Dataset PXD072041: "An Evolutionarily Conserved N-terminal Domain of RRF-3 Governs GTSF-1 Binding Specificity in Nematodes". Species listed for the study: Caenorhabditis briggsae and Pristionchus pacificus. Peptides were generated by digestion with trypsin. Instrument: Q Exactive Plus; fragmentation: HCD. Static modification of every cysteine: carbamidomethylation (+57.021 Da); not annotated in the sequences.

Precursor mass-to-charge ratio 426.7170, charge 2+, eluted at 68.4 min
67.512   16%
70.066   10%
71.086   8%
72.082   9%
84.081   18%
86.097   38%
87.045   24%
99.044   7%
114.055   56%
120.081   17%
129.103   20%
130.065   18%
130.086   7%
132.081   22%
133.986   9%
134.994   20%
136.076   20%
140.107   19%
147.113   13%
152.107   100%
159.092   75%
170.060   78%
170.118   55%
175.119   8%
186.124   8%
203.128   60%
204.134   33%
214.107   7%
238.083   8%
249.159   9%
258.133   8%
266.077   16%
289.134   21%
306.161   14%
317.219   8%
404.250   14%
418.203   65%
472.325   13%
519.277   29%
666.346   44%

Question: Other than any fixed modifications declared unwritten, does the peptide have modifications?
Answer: No modifications to list.

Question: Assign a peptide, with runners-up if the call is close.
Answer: WFDSLGK [almost certain]

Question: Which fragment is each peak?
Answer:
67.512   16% unknown
70.066   10% unknown
71.086   8% unknown
72.082   9% unknown
84.081   18% K-NH3 immonium
86.097   38% L/I immonium
87.045   24% unknown
99.044   7% unknown
114.055   56% unknown
120.081   17% F immonium
129.103   20% y1-H2O
130.065   18% unknown
130.086   7% y1-NH3
132.081   22% unknown
133.986   9% unknown
134.994   20% unknown
136.076   20% unknown
140.107   19% unknown
147.113   13% y1
152.107   100% unknown
159.092   75% W immonium
170.060   78% unknown
170.118   55% unknown
175.119   8% unknown
186.124   8% y2-H2O
203.128   60% unknown
204.134   33% y2
214.107   7% unknown
238.083   8% unknown
249.159   9% unknown
258.133   8% unknown
266.077   16% unknown
289.134   21% unknown
306.161   14% a2
317.219   8% y3
404.250   14% y4
418.203   65% precursor-NH3++
472.325   13% unknown
519.277   29% y5
666.346   44% y6

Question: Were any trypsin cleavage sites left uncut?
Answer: Missed sites: 0.

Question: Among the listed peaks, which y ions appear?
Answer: y1, y2, y3, y4, y5 and y6.